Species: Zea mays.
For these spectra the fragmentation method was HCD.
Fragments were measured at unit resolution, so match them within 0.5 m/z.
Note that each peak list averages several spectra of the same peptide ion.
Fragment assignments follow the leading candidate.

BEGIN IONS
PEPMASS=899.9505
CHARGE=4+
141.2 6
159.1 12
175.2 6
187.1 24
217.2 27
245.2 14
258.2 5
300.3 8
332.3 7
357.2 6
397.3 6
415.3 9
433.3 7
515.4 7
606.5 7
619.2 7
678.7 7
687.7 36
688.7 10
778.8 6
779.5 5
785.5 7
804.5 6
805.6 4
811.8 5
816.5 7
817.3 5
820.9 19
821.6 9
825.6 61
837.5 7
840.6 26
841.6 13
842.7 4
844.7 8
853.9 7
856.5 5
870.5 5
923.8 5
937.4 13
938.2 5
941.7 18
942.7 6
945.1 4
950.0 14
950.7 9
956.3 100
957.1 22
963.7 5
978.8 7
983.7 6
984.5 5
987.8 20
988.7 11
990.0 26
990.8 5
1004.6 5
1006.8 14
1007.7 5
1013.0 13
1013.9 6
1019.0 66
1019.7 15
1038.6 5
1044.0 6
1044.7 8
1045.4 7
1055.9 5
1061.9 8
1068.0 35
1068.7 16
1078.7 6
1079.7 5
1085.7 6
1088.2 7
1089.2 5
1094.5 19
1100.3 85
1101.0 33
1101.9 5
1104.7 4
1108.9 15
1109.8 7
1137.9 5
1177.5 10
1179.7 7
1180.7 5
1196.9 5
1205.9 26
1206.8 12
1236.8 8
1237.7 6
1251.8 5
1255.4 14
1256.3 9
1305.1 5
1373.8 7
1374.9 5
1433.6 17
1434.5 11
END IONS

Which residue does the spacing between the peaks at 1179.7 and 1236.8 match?
Subtraction gives 57.1, which matches the residue mass of glycine (G) (57.0).

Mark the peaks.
[(175.2, "y1"), (515.4, "y4"), (840.6, "y7"), (941.7, "y8"), (1078.7, "y9"), (1179.7, "y10"), (1236.8, "y11"), (1373.8, "y12"), (687.7, "y12(2+)"), (937.4, "y17(2+)"), (987.8, "y18(2+)"), (1044.0, "y19(2+)"), (1108.9, "y20(2+)"), (1177.5, "y21(2+)"), (1205.9, "y22(2+)"), (1255.4, "y23(2+)"), (1433.6, "y26(2+)"), (990.0, "y27(3+)"), (1019.0, "y28(3+)"), (1068.0, "y29(3+)"), (1100.3, "y30(3+)"), (187.1, "b2"), (300.3, "b3"), (397.3, "b4"), (415.3, "b8(2+)"), (159.1, "a2"), (956.3, "b18(2+) or y26(3+)"), (841.6, "y7 iso1"), (942.7, "y8 iso1"), (1079.7, "y9 iso1"), (1180.7, "y10 iso1"), (1237.7, "y11 iso1"), (1374.9, "y12 iso1")]

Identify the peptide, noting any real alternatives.
GELPFSTPC[Carbamidomethyl]VVGHEITGEVVDHGTHTPVEIINR - very high, 99%

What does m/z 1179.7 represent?
m/z 1179.7 is identified as y10, representing the last 10 residues (THTPVEIINR), charge 1+.